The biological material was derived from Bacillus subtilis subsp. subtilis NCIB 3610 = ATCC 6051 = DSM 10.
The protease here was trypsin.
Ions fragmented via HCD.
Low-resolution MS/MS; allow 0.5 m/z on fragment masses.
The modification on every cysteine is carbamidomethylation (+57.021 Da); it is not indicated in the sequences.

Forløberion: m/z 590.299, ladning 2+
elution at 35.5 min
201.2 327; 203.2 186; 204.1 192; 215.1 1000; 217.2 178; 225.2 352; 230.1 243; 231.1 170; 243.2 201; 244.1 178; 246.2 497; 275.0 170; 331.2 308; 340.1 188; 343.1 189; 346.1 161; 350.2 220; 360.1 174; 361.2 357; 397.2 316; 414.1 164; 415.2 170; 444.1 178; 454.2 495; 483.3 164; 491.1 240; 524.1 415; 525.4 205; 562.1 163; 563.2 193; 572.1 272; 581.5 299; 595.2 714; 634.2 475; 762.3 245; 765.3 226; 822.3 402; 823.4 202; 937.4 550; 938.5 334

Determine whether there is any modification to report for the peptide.
No reportable modification.

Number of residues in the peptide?
It has 11 residues.

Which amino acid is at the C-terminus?
Lysine, symbol K.

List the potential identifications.
ELDGGLAYDVK
Posterior probability: 99%
Close rivals: none found

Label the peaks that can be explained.
215.1: a2, 595.2: y5, 937.4: y9, 246.2: y2, 454.2: b5-H2O, 524.1: y4, 822.3: y8, 361.2: y3, 225.2: b2-H2O, 938.5: y9 isotope, 397.2: b4-H2O, 581.5: parent-H2O 2+, 765.3: y7, 823.4: y8 isotope, 243.2: b2, 343.1: y3-H2O, 340.1: b3-H2O, 415.2: b4

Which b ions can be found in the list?
b2 and b4.

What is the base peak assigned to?
mz=215.1; ion=a2; description=the first 2 residues (EL), charge 1+, minus CO

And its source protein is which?
Oligopeptide-binding protein AppA (appA, P42061), residues 98 to 108.